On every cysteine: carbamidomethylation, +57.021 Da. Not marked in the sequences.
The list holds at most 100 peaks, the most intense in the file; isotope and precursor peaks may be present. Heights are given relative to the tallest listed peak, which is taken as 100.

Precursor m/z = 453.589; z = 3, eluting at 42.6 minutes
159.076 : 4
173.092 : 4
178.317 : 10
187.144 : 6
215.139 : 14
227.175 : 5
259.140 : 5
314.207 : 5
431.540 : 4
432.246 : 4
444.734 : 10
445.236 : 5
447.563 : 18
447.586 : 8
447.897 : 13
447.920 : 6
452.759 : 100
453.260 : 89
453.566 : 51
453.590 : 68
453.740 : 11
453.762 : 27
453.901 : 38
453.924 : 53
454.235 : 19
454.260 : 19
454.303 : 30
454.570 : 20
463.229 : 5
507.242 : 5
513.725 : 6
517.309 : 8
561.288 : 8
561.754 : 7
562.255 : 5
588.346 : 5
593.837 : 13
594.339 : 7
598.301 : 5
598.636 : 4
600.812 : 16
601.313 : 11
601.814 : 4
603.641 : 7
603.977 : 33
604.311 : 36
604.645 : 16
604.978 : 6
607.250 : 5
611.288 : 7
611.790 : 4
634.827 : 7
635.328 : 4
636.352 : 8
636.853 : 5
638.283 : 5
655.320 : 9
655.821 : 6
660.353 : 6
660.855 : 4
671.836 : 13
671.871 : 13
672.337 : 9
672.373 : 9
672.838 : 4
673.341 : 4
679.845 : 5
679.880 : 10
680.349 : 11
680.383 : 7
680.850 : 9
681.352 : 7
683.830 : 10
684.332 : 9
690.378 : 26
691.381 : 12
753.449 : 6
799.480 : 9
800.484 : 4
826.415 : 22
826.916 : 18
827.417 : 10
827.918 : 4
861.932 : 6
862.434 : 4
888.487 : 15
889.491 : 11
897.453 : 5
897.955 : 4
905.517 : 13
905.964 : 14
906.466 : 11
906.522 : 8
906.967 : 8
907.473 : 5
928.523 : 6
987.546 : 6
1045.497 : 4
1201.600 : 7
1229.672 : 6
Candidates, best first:
1. ATLEEAGAKVELK | confident, 99%
Mods: none
Molecular formula: C59H103N15O21
Cleavages seen: 6 of 12
Neutral mass: 1357.745 Da
Residues the ladder does not order: L3-E4, A6-V10, E11-L12
Interpreted peaks:
mz,ion
593.837,y11 2+
799.480,z8
928.523,z9
636.352,z12 2+
173.092,b2
432.246,c4
561.288,c5
987.546,c10
1229.672,c12
800.484,z8+H
447.586,prec-H2O 3+
453.590,prec 3+
679.880,prec 2+
447.920,prec-H2O 3+ M+1
594.339,y11 2+ M+1
636.853,z12 2+ M+1
680.383,prec 2+ M+1

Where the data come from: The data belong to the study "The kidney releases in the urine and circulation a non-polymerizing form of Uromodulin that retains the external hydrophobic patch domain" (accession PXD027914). Sample details: organism: Homo sapiens; method: Orbitrap Fusion Lumos, trypsin digest, EThcD. Protease: trypsin. The spectra were recorded with EThcD fragmentation.